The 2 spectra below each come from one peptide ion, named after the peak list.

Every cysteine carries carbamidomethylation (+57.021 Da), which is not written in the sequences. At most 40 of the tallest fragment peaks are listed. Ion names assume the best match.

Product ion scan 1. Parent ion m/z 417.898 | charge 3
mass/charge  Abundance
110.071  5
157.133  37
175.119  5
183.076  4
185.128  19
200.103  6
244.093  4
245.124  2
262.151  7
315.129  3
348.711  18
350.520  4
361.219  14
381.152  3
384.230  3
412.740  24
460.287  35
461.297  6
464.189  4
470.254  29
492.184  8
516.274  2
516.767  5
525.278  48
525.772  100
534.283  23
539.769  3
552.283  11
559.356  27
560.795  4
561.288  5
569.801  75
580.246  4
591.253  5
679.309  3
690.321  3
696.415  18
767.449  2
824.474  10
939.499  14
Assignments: y1+ = 175.119, y2+ = 262.151, y3+ = 361.219, y4+ = 460.287, y5+ = 559.356, y6+ = 696.415, y6++ = 348.711, y7+ = 767.449, y7++ = 384.230, y8+ = 824.474, y8++ = 412.740, y9+ = 939.499, y9++ = 470.254, y10++ = 534.283, y11++ = 569.801, b2+ = 185.128, y2-NH3+ = 245.124, y10-H2O++ = 525.278, y10-NH3++ = 525.772, y11-H2O++ = 560.795, y11-NH3++ = 561.288, a2+ = 157.133, internal AQ = 200.103, internal QD = 244.093, internal AQD = 315.129, internal DGAH = 381.152, immonium H = 110.071
Peptide: LAQDGAHVVVSR - 0.99
Matched intensity: 90% | Bonds covered: 11 of 11 | Order taken from the database: none

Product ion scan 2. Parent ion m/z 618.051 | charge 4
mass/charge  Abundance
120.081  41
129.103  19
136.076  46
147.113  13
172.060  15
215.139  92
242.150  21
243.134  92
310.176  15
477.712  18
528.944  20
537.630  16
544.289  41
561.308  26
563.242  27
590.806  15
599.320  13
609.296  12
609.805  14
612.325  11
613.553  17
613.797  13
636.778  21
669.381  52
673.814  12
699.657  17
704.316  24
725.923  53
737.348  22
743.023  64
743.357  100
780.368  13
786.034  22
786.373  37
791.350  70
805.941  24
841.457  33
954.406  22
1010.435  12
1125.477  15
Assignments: y1+ = 147.113, y2+ = 310.176, y4+ = 544.289, y5+ = 704.316, y6+ = 791.350, y7+ = 954.406, y7++ = 477.712, y9+ = 1125.477, y9++ = 563.242, y10++ = 636.778, y18+++ = 743.023, y19+++ = 786.034, b2+ = 243.134, b10++ = 599.320, y1-H2O+ = 129.103, b10-NH3++ = 590.806, a2+ = 215.139, parent-H2O++++ = 613.553, parent-NH3++++ = 613.797, internal LQ = 242.150, immonium F = 120.081, immonium Y = 136.076, y18+++ M+1 = 743.357, y19+++ M+1 = 786.373
Peptide: LELQIKEVDEFGNYSCPHYK - 0.99
Matched intensity: 71% | Bonds covered: 10 of 19 | Order taken from the database: L3-E10, G12-N13, P17-H18

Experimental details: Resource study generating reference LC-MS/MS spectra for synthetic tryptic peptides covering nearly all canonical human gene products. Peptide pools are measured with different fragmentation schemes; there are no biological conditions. Dissociation method: HCD. Sample: chemically synthesised peptides.